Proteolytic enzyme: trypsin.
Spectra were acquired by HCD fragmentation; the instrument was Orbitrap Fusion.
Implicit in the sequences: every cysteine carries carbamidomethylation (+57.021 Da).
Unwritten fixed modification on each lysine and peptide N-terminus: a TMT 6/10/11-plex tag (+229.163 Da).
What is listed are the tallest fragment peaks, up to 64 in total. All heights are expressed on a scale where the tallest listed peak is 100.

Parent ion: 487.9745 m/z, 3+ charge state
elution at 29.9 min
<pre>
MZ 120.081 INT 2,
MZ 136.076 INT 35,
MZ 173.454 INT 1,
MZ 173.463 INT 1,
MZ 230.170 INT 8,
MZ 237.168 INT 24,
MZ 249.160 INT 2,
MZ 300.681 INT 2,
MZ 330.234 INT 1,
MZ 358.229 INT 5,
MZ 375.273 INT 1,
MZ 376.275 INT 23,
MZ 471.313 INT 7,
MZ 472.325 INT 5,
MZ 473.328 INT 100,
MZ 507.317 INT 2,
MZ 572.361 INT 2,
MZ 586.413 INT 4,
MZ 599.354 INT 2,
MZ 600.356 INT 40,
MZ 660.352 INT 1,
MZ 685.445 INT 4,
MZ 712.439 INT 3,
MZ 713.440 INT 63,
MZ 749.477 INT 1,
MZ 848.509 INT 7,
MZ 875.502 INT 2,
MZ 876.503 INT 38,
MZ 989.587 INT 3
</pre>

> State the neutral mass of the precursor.
1460.902 Da, the result of (m/z minus 1.00728) times 3.

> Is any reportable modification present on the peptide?
No, there is none to report.

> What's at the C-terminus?
Lysine, symbol K.

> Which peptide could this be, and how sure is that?
QLELYLPK [very high]

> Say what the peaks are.
y1 +K 376.275, y2 +P 473.328, y2++ 237.168, y3 +L 586.413, y4 +Y 749.477, b1 +Q 358.229, b2 +L 471.313, b3 +E 600.356, b4 +L 713.440, b5 +Y 876.503, b6 +L 989.587, a1 330.234, a3 572.361, a4 685.445, a5 848.509, imm. Y 136.076, whole tag 230.170

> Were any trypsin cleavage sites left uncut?
Missed cleavages: none.

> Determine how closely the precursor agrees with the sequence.
Calculation gives m/z 487.9742, hence an error of +0.6 ppm.

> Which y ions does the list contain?
y1, y2, y3 and y4.

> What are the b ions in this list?
b1, b2, b3, b4, b5 and b6.